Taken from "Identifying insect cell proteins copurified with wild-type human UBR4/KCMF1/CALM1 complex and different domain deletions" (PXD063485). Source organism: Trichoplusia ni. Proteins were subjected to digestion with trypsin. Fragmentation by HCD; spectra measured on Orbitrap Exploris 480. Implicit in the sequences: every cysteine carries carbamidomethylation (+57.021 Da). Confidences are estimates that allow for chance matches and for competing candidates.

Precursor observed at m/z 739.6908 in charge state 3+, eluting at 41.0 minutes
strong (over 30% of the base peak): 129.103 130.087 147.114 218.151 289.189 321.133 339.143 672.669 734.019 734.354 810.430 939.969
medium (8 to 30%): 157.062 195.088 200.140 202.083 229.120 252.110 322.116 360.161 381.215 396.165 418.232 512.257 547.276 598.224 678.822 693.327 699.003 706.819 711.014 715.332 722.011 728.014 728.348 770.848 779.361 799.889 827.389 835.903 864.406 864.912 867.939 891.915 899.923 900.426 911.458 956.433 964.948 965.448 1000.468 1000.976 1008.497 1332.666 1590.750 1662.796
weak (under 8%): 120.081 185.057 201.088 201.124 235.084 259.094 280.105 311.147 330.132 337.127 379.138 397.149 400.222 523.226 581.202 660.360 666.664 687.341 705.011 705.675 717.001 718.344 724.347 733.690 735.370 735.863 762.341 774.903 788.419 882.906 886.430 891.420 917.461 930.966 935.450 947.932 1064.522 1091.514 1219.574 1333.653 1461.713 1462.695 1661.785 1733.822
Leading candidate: SNHGSDASLRQFEQLEEAAK (confidence 0.99)
Modifications: none
Matched intensity: 75%
Backbone bonds with an ion: 14 of 19
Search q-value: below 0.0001
Precursor neutral mass: 2216.051 Da
Order not fixed by the main ion series: S1-N2, S8-F12
Marked peaks: 147.11 [y1]; 218.15 [y2]; 289.19 [y3]; 418.23 [y4]; 547.28 [y5]; 660.36 [y6]; 788.42 [y7]; 917.46 [y8]; 774.90 [y13++]; 810.43 [y14++]; 867.94 [y15++]; 911.46 [y16++]; 939.97 [y17++]; 1008.50 [y18++]; 672.67 [y18+++]; 202.08 [b2]; 339.14 [b3]; 396.17 [b4]; 598.22 [b6]; 715.33 [b13++]; 779.36 [b14++]; 835.90 [b15++]; 900.43 [b16++]; 964.95 [b17++]; 1000.47 [b18++]; 129.10 [y1-H2O]; 130.09 [y1-NH3]; 200.14 [y2-H2O]; 201.12 [y2-NH3]; 400.22 [y4-H2O]; 930.97 [y17-H2O++]; 185.06 [b2-NH3]; 321.13 [b3-H2O]; 322.12 [b3-NH3]; 379.14 [b4-NH3]; 581.20 [b6-NH3]; 706.82 [b13-NH3++]; 770.85 [b14-NH3++]; 827.39 [b15-NH3++]; 891.42 [b16-H2O++]; 891.92 [b16-NH3++]; 956.43 [b17-NH3++]; 311.15 [a3]; 733.69 [precursor-H2O+++]; 734.02 [precursor-NH3+++]; 195.09 [internal HG]; 201.09 [internal EA]; 252.11 [internal NH]; 259.09 [internal EE]; 330.13 [internal EEA]; 397.15 [internal HGSD]; 120.08 [F immonium]; 734.35 [precursor-NH3+++ 13C]; 965.45 [b17++ 13C]; 1000.98 [b18++ 13C]